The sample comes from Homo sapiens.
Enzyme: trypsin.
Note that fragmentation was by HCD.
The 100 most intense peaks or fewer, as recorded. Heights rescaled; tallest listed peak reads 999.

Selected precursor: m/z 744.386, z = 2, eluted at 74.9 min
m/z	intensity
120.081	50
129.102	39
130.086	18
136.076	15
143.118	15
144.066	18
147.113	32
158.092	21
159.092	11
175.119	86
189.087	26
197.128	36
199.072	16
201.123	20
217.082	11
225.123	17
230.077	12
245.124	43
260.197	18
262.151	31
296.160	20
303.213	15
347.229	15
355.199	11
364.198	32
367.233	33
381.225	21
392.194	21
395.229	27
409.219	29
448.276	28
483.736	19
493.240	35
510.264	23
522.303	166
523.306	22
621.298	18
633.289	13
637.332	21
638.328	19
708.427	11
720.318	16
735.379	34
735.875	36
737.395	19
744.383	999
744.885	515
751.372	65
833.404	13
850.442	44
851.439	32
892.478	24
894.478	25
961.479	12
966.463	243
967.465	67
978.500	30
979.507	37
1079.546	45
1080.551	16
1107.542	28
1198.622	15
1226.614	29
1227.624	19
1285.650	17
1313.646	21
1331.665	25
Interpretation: (pyro)-QLREQVNDLFSR
Chance of being right: 0.99
Modified residues: cyclisation to pyroglutamate on the N-terminus; Molecular formula: C64H102N20O21; Calculated monoisotopic mass: 1486.7528 Da; Share of listed intensity explained: 85%; Precursor neutral mass: 1486.757 Da; Order not shown by the fragments: Q1-L2
Assignments: [(120.081, "imm F"), (158.092, "y1-NH3"), (175.119, "y1"), (197.128, "a2"), (225.123, "b2"), (230.077, "internal ND"), (245.124, "y2-NH3"), (262.151, "y2"), (364.198, "b3-NH3"), (381.225, "b3"), (392.194, "y3-NH3"), (409.219, "y3"), (483.736, "b8++"), (493.240, "b4-NH3"), (510.264, "b4"), (522.303, "y4"), (523.306, "y4 M+1"), (621.298, "b5-NH3"), (637.332, "y5"), (735.379, "precursor-H2O++"), (735.875, "precursor-NH3++"), (737.395, "b6"), (744.383, "precursor++"), (744.885, "precursor++ M+1"), (751.372, "y6"), (850.442, "y7"), (851.439, "y7 M+1"), (961.479, "y8-NH3"), (966.463, "b8"), (967.465, "b8 M+1"), (978.500, "y8"), (979.507, "y8 M+1"), (1079.546, "b9"), (1080.551, "b9 M+1"), (1107.542, "y9"), (1198.622, "a10"), (1226.614, "b10"), (1227.624, "b10 M+1"), (1285.650, "a11"), (1313.646, "b11")]